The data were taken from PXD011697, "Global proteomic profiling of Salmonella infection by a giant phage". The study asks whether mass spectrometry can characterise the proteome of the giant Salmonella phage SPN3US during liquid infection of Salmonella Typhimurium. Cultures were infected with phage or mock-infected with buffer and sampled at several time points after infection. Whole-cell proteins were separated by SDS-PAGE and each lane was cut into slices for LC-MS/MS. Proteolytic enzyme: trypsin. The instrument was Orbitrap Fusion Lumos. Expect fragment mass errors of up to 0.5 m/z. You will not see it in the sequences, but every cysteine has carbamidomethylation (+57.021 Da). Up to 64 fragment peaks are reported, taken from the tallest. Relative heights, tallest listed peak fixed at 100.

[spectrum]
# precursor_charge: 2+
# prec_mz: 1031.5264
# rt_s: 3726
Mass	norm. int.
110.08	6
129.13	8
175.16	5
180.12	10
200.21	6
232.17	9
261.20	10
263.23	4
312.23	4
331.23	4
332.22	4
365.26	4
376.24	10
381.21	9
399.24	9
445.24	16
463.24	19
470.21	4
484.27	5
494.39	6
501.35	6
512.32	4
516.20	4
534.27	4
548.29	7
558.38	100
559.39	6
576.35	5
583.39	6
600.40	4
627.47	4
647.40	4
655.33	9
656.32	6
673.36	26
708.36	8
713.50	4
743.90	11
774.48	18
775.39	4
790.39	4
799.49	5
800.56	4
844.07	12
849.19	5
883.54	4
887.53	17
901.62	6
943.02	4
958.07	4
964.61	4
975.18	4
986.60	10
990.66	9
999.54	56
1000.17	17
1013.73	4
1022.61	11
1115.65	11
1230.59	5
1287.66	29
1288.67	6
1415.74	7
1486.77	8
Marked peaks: 175.16 [y1], 232.17 [y2], 261.20 [b2], 331.23 [y3], 376.24 [b3], 445.24 [b4-H2O], 463.24 [b4], 484.27 [y5-NH3], 501.35 [y5], 548.29 [a5], 558.38 [y6], 559.39 [y6 iso1], 576.35 [b5], 647.40 [b6], 655.33 [y7-H2O], 673.36 [y7], 708.36 [y14++], 743.90 [y15++ or b14-H2O++], 774.48 [y8], 775.39 [b7], 844.07 [y17++], 887.53 [y9], 901.62 [y18++], 975.18 [y19++], 986.60 [y10], 1022.61 [precursor-H2O++], 1115.65 [y11], 1230.59 [y12], 1287.66 [y13], 1288.67 [b12], 1415.74 [y14]
Possible sequences:
- LM[+15.9949]DSIAKGDEVLTN[+0.9840]GGLVGR: firm
Modifications: oxidation on M2 and deamidation on N14
Theoretical neutral mass: 2061.0412 Da
Share of listed intensity explained: 62%
Bonds covered: 18 of 19
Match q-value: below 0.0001
Neutral mass: 2061.038 Da